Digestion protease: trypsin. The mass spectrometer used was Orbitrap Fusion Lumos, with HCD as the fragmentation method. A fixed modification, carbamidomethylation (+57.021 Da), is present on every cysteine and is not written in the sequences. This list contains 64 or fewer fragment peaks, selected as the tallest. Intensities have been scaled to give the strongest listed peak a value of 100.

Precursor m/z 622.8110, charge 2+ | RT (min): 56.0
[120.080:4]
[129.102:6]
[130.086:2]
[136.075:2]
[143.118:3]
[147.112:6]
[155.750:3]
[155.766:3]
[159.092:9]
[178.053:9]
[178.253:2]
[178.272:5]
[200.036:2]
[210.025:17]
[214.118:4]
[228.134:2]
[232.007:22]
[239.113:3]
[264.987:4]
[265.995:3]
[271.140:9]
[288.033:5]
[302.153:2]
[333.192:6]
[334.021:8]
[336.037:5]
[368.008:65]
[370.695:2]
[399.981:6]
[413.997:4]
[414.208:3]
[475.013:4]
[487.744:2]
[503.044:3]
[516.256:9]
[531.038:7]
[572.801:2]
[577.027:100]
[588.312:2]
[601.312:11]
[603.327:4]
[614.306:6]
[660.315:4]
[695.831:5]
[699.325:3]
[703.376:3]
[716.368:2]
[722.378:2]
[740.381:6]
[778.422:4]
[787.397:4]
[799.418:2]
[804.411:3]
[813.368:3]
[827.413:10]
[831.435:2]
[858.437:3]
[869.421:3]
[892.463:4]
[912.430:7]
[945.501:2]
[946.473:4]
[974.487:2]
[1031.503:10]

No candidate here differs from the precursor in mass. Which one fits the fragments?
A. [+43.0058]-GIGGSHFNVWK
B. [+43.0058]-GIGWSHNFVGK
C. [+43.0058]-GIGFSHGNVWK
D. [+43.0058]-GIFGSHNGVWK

C, which is [+43.0058]-GIGFSHGNVWK. Compare the matched b and y ions: 12 for A, 8 for B, 17 for C and 13 for D.

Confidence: 85%
Fragment ions:
imm. F	120.080
y1-H2O	129.102
y1-NH3	130.086
y1	147.112
imm. W	159.092
b2	214.118
b3	271.140
y2	333.192
y6(2+)	370.695
y7(2+)	414.208
y8(2+)	487.744
y9(2+)	516.256
y10(2+)	572.801
y5	603.327
b7	699.325
y6	740.381
b8	813.368
y7	827.413
b9	912.430
y8	974.487
y9	1031.503